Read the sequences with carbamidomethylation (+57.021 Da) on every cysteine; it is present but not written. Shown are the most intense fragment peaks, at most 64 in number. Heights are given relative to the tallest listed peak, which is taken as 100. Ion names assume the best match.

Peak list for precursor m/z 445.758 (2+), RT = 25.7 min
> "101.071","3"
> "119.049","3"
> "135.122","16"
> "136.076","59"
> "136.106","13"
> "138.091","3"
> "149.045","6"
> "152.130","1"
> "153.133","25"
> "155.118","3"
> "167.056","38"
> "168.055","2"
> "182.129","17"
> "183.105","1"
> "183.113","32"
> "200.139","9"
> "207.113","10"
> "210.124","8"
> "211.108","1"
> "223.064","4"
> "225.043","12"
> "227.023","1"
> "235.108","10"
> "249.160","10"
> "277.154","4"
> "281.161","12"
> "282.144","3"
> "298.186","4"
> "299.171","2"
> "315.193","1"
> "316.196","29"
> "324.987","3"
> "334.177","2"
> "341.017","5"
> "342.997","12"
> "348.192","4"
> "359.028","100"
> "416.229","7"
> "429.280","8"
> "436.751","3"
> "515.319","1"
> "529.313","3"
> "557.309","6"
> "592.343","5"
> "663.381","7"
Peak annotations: 136.076 [imm Y], 316.196 [y2], 153.133 [y1], 135.122 [y1-H2O], 136.106 [y1-NH3], 281.161 [b3-H2O], 200.139 [a2], 429.280 [y3], 210.124 [b2-H2O], 663.381 [y5], 557.309 [b5-H2O], 592.343 [y4], 298.186 [y2-H2O], 348.192 [internal-AYI], 101.071 [a1], 282.144 [b3-NH3], 436.751 [p-H2O 2+], 299.171 [b3], 334.177 [internal-VAY], 211.108 [b2-NH3]
Plausible peptides:
  QVAYIYK(+6.02) (prob. 99%)
Calculated monoisotopic mass: 889.5005 Da
Backbone bonds with an ion: 5 of 6
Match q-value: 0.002

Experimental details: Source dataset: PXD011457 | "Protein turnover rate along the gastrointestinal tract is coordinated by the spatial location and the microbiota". Organism: Mus musculus. Experimental condition: treatment: germ-free. The peptides come from proteins digested with trypsin. These are HCD spectra.